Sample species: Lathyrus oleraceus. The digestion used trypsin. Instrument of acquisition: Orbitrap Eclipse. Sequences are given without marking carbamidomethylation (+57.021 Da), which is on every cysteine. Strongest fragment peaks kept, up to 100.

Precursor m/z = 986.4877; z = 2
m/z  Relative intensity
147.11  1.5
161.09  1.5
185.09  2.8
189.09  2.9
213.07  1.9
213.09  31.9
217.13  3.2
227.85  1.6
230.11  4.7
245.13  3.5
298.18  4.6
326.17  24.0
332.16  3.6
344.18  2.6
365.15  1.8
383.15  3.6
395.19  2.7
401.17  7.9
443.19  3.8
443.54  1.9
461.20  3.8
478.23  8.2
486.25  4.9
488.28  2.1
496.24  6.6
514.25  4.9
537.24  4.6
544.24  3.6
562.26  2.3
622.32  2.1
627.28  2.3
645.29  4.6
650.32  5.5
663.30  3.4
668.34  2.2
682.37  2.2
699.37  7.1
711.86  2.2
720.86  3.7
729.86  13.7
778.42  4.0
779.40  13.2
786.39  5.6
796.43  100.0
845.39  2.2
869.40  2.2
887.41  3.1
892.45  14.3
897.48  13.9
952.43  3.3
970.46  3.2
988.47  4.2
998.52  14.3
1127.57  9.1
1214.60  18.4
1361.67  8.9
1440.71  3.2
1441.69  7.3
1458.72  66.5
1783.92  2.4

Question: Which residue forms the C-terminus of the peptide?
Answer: Lysine (K)

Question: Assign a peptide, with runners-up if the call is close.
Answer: {"STPDLPFSETTPPNNNIK": "99%"}

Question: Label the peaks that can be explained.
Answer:
mz,ion
147.11,y1
161.09,a2
185.09,int PD-CO
189.09,b2
213.09,int PD
217.13,int PF-CO
245.13,int PF
326.17,int PDL
332.16,int PFS
383.15,b4-H2O
401.17,b4
461.20,int PFSE
486.25,a5
488.28,y4
496.24,b5-H2O
514.25,b5
537.24,int PPNNN
663.30,int PFSETT
699.37,y6
720.86,y13-H2O^2
729.86,y13^2
779.40,y7-NH3
796.43,y7
845.39,b8
892.45,y16^2
897.48,y8
998.52,y9
1127.57,y10
1214.60,y11
1361.67,y12
1440.71,y13-H2O
1441.69,y13-NH3
1458.72,y13

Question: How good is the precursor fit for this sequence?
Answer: Computed m/z 986.4865, giving +1.2 ppm error.

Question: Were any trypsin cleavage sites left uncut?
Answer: Zero missed sites.